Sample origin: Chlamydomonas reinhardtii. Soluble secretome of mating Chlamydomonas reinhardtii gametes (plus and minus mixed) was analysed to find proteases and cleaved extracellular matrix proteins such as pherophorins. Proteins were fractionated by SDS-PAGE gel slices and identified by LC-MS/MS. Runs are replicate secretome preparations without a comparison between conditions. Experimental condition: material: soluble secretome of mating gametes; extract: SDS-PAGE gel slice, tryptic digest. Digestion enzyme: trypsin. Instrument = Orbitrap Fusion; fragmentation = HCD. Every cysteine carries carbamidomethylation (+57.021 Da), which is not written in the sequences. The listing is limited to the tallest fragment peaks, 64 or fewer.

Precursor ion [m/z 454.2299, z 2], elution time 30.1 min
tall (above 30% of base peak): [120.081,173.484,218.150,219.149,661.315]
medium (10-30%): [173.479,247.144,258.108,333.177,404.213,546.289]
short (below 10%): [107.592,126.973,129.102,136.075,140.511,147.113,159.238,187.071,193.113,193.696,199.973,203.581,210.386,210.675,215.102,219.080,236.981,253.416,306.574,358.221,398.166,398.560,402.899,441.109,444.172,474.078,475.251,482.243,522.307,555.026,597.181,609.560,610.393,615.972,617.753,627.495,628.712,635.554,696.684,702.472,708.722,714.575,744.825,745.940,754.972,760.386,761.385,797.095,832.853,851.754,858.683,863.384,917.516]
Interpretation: FVDAAADAK
Assignment confidence: 99%
Mods: none
Calculated mass: 906.4447 Da
Share of listed intensity explained: 56%
Bond coverage: 8 of 8
From protein: protein disulfide-isomerase (CHLRE_01g033550v5, A8HQT1)
Location: 166-174
Taxon: Chlamydomonas reinhardtii
Ion assignments: 147.113 (y1) | 218.150 (y2) | 333.177 (y3) | 404.213 (y4) | 475.251 (y5) | 546.289 (y6) | 661.315 (y7) | 760.386 (y8) | 247.144 (b2) | 129.102 (y1-18) | 219.149 (a2) | 187.071 (internal-DA) | 215.102 (internal-VD) | 258.108 (internal-DAA) | 120.081 (imm(F))